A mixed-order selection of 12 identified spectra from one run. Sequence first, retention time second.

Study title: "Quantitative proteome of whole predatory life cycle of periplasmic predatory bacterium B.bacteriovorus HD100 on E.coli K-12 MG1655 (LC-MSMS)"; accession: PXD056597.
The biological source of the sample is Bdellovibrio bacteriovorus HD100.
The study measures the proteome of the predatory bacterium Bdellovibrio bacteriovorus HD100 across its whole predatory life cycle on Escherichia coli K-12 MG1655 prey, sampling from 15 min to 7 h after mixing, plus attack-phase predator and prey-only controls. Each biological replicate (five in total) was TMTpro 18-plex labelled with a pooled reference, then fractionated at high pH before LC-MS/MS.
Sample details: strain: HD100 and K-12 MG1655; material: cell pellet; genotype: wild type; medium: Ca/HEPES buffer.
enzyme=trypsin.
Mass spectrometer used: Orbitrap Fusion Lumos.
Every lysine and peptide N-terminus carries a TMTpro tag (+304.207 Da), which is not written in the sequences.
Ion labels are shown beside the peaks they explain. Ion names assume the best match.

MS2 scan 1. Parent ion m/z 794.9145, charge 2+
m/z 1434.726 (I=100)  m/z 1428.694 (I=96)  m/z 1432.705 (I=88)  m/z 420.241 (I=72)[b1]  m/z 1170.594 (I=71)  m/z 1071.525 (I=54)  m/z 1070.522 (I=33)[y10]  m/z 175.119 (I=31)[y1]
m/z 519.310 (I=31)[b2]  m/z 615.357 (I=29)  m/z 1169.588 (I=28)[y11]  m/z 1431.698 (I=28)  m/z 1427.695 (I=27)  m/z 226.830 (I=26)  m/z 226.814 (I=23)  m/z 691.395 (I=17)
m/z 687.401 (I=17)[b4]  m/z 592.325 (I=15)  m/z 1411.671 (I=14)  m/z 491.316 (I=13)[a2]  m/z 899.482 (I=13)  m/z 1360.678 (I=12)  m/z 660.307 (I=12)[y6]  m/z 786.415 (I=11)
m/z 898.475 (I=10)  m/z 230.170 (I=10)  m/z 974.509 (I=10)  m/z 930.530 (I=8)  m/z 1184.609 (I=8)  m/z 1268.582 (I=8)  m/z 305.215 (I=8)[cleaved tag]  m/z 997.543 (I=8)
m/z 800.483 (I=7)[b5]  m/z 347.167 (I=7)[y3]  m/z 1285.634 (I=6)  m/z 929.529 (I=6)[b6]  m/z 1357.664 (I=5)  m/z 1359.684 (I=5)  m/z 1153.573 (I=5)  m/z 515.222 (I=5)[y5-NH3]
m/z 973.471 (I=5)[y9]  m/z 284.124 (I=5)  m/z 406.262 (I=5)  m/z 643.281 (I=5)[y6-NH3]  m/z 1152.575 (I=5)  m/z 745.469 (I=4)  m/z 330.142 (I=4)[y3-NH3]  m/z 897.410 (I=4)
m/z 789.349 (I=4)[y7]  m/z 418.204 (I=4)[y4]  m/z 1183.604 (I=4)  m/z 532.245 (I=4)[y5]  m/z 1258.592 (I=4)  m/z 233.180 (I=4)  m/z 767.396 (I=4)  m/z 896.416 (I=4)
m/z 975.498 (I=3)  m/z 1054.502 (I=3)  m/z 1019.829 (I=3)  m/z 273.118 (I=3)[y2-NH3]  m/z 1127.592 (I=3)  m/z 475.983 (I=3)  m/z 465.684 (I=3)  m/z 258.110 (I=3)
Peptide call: DVPAIEQNAGDR
Probability: 0.99
Apparently also in the isolation window: TGEVPADVAAQAR, 2+, precursor 794.93. Ions: b3 (592.325) | y6 (615.357) | b4 (691.395) | y9 (898.475) | b7 (974.509) | y10 (997.543) | y12 (1183.604)
Retention time: 47.1 min

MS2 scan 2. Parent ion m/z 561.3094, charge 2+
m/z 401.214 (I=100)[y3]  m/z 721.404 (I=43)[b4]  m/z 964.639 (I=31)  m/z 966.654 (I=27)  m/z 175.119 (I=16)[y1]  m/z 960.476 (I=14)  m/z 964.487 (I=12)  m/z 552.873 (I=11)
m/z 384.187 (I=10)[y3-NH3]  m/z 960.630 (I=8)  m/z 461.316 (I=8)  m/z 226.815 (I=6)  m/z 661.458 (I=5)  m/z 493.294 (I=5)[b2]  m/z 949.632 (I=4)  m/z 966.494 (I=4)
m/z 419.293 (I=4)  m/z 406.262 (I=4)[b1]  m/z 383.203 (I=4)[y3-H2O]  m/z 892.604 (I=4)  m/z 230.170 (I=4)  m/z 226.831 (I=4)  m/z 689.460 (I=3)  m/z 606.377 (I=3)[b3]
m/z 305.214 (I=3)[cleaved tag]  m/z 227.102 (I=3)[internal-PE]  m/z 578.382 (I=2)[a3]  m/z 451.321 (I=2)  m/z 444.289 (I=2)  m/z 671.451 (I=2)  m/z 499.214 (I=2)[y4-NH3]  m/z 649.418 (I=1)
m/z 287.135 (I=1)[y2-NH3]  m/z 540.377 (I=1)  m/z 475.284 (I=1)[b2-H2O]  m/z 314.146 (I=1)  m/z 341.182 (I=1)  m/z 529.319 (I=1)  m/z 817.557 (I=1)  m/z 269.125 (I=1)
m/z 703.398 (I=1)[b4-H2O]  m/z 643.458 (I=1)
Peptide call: TSIDPER
Probability: 0.99
Retention time: 36.8 min

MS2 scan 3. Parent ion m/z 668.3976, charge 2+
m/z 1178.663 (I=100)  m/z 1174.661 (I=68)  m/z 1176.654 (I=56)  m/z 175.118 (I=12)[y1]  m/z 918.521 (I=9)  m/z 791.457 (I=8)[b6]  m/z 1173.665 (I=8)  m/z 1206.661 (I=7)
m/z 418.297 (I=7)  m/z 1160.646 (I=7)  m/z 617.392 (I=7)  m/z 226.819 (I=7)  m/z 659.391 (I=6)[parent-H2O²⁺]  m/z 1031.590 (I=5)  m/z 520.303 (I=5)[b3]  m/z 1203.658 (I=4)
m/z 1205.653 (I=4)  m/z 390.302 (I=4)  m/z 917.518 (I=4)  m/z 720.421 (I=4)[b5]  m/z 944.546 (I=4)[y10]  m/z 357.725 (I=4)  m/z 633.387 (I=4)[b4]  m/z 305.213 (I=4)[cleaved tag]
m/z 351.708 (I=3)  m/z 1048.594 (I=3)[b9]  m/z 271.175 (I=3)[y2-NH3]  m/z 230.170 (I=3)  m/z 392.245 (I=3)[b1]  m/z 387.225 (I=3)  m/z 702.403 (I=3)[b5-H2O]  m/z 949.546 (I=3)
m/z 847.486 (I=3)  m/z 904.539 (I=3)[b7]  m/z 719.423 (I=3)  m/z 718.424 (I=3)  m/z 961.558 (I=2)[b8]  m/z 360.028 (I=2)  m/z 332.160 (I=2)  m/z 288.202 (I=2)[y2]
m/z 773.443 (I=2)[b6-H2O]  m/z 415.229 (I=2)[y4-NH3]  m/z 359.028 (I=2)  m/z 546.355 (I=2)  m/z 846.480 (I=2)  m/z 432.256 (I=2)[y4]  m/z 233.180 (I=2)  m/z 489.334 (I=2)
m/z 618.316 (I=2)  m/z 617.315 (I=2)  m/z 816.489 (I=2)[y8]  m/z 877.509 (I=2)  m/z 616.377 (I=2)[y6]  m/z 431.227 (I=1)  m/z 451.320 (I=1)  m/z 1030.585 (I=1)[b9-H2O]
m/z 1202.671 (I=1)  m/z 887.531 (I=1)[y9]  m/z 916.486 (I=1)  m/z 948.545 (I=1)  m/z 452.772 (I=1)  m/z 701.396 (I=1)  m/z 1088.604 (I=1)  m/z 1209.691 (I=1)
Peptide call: SGALSALGSLR
Probability: 0.99
Apparently also in the isolation window: IAGAPYAVLR, 2+, precursor 667.91. Ions: b2 (489.334) | b3 (546.355) | b4 (617.392) | y6 (718.424) | y8 (846.480) | b6 (877.509) | y9 (917.518) | b7 (948.545)
Retention time: 68.7 min

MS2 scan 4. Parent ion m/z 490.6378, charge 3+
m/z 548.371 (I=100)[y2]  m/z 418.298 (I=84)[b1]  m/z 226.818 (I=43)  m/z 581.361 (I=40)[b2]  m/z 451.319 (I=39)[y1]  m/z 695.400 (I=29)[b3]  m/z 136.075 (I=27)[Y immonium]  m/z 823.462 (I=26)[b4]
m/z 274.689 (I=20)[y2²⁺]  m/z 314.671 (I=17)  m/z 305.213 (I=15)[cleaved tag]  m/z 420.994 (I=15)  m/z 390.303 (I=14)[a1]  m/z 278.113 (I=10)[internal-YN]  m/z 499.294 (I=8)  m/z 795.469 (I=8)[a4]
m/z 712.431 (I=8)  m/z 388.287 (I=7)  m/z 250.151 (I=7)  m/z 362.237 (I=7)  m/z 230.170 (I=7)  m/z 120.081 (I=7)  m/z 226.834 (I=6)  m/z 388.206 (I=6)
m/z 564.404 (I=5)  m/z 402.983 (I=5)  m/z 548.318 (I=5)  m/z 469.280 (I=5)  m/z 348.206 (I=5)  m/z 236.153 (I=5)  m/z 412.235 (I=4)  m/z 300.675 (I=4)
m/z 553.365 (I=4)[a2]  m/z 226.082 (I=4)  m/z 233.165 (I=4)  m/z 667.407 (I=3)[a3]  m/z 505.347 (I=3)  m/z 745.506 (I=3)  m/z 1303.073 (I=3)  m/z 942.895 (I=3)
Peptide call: LYNQVPK
Probability: 0.99
Retention time: 57.0 min

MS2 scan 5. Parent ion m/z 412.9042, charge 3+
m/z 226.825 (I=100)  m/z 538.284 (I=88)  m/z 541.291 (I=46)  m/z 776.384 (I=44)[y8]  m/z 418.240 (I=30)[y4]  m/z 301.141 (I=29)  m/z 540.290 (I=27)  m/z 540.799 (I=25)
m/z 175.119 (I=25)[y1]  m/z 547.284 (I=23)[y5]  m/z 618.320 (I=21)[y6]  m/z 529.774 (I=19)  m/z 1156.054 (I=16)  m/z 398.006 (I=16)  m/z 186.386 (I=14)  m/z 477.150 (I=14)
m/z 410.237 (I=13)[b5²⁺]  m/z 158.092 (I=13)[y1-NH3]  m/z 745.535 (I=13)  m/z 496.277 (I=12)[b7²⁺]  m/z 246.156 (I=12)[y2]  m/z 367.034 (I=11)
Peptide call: RGTAEATAR
Probability: 0.99
Retention time: 19.2 min

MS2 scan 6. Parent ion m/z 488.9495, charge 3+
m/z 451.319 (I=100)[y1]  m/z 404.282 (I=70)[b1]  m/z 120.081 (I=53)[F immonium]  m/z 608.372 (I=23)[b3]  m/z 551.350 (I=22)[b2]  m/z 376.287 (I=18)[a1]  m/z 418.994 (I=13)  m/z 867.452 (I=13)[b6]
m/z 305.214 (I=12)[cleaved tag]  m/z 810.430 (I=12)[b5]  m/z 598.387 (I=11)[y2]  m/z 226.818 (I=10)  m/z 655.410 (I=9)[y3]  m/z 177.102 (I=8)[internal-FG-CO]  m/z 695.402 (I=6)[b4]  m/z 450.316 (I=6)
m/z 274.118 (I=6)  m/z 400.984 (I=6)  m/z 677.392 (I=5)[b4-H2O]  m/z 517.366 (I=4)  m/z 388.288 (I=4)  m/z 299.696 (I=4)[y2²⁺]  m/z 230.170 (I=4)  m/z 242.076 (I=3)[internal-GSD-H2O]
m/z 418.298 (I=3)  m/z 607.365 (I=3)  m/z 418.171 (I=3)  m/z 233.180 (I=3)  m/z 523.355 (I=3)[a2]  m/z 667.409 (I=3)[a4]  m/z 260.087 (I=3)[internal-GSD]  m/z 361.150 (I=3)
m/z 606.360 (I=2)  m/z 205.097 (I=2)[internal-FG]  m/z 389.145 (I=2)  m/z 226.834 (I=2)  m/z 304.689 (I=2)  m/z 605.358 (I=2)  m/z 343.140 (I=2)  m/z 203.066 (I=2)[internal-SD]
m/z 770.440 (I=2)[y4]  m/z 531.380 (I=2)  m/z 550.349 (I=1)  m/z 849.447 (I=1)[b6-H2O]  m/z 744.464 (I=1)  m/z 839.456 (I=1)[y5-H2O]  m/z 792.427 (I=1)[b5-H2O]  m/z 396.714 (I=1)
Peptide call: VFGSDGFK
Probability: 0.99
Retention time: 69.5 min

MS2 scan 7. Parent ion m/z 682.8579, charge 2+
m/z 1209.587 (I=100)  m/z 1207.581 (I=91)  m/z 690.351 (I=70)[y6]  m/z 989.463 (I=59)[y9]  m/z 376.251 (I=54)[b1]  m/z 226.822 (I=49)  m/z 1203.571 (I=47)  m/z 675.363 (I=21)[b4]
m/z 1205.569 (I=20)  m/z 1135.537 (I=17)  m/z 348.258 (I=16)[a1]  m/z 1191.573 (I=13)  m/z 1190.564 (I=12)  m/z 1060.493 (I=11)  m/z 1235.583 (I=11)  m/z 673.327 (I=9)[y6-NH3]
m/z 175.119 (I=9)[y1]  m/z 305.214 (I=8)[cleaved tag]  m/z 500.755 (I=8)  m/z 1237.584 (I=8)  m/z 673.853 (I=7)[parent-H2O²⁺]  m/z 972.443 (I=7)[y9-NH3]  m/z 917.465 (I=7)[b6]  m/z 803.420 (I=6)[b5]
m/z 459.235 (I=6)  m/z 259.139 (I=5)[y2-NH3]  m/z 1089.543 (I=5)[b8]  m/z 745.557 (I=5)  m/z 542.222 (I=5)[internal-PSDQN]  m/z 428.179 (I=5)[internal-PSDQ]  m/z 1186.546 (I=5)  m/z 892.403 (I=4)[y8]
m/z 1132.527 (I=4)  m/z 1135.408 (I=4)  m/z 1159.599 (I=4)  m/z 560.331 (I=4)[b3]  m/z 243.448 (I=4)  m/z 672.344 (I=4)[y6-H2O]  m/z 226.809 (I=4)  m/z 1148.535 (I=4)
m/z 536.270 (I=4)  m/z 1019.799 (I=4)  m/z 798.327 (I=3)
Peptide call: APSDQNTATR
Probability: 0.99
Retention time: 24.8 min

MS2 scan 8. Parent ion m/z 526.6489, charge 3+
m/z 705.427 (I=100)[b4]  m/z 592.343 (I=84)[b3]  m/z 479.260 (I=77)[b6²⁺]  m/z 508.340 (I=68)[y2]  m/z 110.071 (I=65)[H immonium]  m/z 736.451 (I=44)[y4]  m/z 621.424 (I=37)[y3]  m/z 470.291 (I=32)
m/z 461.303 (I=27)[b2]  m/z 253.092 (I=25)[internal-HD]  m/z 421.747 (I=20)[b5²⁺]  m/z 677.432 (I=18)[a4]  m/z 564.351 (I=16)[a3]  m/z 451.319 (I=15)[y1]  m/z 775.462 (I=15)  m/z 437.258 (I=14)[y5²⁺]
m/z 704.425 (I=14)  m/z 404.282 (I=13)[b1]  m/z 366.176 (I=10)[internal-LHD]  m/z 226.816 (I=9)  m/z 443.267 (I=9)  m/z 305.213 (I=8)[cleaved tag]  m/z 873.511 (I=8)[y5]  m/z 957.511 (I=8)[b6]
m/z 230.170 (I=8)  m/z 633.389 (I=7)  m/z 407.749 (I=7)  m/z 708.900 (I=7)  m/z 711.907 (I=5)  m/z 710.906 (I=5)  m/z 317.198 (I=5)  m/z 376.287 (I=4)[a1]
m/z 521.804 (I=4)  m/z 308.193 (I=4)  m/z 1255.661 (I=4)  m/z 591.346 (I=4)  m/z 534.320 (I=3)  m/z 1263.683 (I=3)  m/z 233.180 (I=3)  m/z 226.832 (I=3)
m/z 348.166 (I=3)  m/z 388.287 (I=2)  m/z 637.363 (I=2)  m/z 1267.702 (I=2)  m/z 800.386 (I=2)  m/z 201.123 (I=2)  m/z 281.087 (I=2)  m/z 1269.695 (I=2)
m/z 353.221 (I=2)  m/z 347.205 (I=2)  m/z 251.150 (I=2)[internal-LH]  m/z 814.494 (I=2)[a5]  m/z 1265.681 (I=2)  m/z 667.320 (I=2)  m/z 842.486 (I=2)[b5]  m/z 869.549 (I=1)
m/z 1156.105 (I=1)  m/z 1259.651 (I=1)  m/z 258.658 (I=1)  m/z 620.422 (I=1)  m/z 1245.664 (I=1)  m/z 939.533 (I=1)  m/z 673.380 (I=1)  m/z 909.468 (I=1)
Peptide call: VGMLHDIGK
Probability: 0.99
Retention time: 63.5 min

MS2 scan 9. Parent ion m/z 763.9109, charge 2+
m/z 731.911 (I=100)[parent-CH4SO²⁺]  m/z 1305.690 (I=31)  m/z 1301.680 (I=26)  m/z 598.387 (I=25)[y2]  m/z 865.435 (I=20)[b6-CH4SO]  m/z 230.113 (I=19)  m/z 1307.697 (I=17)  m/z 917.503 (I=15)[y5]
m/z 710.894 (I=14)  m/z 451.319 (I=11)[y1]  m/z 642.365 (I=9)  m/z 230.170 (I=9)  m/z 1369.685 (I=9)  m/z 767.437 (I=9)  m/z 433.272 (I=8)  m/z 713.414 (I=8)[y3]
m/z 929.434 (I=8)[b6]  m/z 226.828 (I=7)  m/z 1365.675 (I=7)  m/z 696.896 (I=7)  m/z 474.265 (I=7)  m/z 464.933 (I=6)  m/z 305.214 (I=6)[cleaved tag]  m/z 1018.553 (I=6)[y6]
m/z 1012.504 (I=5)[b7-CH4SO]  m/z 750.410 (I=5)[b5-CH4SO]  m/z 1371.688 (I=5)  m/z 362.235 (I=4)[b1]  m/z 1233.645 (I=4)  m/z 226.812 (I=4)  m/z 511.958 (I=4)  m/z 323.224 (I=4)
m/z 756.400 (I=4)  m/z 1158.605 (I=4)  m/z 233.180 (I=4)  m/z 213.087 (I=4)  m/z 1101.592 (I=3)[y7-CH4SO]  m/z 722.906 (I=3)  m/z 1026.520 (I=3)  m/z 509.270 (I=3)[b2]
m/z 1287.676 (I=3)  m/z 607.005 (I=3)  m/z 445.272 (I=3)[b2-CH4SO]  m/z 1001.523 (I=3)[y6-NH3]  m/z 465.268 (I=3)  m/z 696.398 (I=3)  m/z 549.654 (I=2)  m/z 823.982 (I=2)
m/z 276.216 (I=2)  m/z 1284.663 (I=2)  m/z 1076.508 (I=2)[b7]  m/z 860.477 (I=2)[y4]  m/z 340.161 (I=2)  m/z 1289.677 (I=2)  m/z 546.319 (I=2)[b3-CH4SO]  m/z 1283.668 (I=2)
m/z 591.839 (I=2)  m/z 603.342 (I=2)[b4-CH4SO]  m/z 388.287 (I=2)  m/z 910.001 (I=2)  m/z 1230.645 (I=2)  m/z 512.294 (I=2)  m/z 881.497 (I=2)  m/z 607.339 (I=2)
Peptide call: GM(ox)TGFDFK
Probability: 0.99
Retention time: 63.5 min

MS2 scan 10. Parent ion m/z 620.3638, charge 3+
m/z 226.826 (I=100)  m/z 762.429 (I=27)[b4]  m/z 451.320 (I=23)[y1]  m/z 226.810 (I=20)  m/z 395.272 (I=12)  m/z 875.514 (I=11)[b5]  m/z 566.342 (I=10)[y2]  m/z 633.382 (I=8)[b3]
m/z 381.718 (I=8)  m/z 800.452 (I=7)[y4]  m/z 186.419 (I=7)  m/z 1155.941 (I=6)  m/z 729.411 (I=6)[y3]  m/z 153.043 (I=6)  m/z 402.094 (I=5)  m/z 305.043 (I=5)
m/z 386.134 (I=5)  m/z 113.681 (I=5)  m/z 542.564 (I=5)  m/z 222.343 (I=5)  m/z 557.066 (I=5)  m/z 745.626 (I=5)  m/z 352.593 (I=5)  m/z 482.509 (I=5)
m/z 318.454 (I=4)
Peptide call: SLQELLAAYDK
Probability: 0.99
Retention time: 86.6 min

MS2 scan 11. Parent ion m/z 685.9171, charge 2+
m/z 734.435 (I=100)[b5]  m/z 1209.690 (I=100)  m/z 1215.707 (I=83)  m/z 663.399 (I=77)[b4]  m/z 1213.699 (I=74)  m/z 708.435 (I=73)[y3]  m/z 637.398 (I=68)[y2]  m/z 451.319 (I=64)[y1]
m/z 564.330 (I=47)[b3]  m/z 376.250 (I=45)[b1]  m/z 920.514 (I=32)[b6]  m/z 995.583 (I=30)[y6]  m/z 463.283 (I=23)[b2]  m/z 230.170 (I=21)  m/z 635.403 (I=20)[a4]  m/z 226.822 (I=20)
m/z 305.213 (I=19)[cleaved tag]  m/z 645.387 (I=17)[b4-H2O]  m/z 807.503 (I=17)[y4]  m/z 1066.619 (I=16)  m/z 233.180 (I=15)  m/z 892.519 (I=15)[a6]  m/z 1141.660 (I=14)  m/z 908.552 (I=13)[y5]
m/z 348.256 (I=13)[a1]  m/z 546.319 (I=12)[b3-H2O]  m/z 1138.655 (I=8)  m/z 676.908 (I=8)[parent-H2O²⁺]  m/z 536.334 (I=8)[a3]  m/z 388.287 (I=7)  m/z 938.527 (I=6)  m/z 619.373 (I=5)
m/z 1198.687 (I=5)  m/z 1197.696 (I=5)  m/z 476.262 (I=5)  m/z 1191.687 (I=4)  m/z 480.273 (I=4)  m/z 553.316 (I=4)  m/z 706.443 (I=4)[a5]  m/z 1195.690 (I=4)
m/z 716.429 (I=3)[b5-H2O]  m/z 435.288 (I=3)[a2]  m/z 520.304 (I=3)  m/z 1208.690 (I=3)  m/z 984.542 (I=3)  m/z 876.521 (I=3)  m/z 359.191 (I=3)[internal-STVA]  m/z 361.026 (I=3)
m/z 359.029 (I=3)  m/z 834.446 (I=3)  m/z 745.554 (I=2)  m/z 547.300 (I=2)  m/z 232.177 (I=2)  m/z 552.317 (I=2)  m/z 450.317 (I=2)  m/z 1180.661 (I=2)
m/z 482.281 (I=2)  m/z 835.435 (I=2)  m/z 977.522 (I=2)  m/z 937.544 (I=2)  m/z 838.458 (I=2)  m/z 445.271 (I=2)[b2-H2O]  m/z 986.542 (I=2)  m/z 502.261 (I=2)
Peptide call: ASTVAWK
Probability: 0.99
Retention time: 57.8 min

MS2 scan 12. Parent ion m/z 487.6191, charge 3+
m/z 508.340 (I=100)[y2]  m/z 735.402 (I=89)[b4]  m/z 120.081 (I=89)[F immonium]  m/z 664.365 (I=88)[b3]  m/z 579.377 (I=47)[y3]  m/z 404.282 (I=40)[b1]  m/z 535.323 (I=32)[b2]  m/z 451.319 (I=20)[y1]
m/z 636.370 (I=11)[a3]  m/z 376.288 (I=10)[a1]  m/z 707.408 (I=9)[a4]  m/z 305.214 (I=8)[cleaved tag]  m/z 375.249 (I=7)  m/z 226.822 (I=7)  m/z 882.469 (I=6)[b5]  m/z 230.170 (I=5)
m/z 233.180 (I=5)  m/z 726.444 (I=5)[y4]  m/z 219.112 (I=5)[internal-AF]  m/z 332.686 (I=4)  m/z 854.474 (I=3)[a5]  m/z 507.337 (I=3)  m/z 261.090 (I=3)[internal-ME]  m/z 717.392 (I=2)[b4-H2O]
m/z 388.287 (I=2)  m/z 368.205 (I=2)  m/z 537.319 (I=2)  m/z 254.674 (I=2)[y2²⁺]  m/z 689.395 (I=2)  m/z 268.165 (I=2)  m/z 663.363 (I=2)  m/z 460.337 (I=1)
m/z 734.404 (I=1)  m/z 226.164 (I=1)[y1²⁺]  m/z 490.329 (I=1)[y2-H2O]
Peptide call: VMEAFAGK
Probability: 0.99
Retention time: 71.5 min